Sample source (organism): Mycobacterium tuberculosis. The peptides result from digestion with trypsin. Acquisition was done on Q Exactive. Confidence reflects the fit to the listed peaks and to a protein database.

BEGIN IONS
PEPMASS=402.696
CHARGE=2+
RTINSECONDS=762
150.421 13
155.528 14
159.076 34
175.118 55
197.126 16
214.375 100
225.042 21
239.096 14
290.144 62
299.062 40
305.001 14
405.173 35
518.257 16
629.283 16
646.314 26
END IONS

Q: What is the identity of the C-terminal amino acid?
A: Residue: arginine (R).

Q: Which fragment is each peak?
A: 175.118 y1, 290.144 y2, 405.173 y3, 518.257 y4, 646.314 y5, 159.076 b2, 629.283 y5-17

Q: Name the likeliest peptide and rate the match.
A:
#1 SAQIDDR (near certain)

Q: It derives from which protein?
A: ATP-dependent zinc metalloprotease FtsH (ftsH, P9WQN3), residues 52 to 58.